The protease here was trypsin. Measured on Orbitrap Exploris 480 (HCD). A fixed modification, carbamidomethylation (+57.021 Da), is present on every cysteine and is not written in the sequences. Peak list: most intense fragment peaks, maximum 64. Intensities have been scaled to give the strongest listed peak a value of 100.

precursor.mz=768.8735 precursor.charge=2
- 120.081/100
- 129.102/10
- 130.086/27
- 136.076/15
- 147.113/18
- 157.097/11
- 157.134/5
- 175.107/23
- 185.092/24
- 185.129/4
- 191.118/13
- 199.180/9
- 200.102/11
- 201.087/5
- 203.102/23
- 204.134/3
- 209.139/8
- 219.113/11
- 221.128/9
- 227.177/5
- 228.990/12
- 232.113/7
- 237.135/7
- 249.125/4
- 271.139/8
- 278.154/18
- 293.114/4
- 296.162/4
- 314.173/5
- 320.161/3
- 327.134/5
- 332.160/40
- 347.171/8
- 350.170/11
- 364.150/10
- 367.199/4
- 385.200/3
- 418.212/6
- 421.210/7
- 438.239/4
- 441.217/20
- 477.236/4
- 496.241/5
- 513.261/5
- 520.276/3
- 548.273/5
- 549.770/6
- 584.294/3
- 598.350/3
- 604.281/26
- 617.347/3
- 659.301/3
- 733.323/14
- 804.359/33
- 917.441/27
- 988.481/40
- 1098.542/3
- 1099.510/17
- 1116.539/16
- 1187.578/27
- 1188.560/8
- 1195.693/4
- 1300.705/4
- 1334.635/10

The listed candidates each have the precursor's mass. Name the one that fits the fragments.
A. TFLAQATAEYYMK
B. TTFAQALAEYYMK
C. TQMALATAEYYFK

Answer: B (TTFAQALAEYYMK). Series b and y, matched ions: 7 for A, 14 for B and 2 for C.

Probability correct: 0.99
Fragment annotation: {"120.081": "F immonium", "129.102": "y1-H2O", "130.086": "y1-NH3", "136.076": "Y immonium", "147.113": "y1", "157.134": "internal AL-CO", "175.107": "a2", "185.092": "b2-H2O", "185.129": "internal AL", "191.118": "internal FA-CO", "200.102": "internal AQ", "201.087": "internal AE", "203.102": "b2", "219.113": "internal FA", "221.128": "internal TF-CO", "249.125": "internal TF", "271.139": "internal AQA", "278.154": "y2", "293.114": "internal EY", "296.162": "internal LAE-H2O", "314.173": "internal LAE", "320.161": "internal TFA", "327.134": "internal YY", "332.160": "b3-H2O", "347.171": "internal FAQ", "350.170": "b3", "364.150": "internal AEY", "418.212": "internal FAQA", "421.210": "b4", "441.217": "y3", "477.236": "internal LAEY", "549.770": "y9-H2O^2+", "604.281": "y4", "733.323": "y5", "804.359": "y6", "917.441": "y7", "988.481": "y8", "1099.510": "y9-NH3", "1116.539": "y9", "1187.578": "y10", "1334.635": "y11"}